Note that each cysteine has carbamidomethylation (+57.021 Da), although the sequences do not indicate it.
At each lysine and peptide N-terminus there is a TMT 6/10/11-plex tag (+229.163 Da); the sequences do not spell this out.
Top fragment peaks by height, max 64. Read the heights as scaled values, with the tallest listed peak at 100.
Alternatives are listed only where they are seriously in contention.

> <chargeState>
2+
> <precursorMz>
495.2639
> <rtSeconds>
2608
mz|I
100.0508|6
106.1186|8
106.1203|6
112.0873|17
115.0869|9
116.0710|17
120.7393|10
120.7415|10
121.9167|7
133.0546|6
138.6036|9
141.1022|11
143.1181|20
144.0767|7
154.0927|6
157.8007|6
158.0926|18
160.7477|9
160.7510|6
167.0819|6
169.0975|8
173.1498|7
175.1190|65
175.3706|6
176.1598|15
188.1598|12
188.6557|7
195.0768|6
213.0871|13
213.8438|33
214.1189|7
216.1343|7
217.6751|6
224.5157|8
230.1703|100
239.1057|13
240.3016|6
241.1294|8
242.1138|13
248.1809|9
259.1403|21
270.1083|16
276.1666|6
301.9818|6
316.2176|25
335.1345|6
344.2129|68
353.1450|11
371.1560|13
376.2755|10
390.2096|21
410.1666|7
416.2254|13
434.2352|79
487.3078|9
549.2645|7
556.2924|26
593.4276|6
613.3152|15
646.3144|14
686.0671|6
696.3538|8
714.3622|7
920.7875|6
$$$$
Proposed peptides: {"NPDGTTR": 0.99}
Modified residues: only the fixed ones
Formula: C37[13C]4H69N12[15N]O15
Calculated monoisotopic mass: 988.5141 Da
Precursor error: -0.8 ppm
Explained intensity: 55%
Cleavages seen: 6 of 6
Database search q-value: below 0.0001
Residues the ladder does not order: none
Matched peaks: y1 +R (175.1190); y2 +T (276.1666); y4 +GT (434.2352); y5 +D (549.2645); y6 +P (646.3144); b1 +N (344.2129); b3 +PD (556.2924); b4 +G (613.3152); b5 +T (714.3622); y1-NH3 (158.0926); y2-NH3 (259.1403); y4-H2O (416.2254); b5-H2O (696.3538); a1 (316.2176); internal-PDG (270.1083); internal-PDGT (371.1560); immonium R-NH3 (112.0873); cleaved tag (230.1703)

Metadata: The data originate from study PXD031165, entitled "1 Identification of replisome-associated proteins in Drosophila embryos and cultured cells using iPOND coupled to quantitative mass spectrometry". Organism of origin: Drosophila melanogaster. iPOND (isolation of proteins on nascent DNA) coupled to TMT quantitative proteomics was used to identify replication fork-associated proteins in post-MZT Drosophila embryos and cultured S2 cells. EdU pulse-labelled samples were compared with thymidine chase controls across biological replicates multiplexed in one TMT experiment per system. Sample conditions: material: whole embryos; time: 3-5 h after egg laying (post-MZT); extract: iPOND streptavidin pull-down of EdU-labelled nascent chromatin; multiplexed conditions: EdU pulse and thymidine chase replicates. Protease for the digest: trypsin. The peptide ions were fragmented by HCD.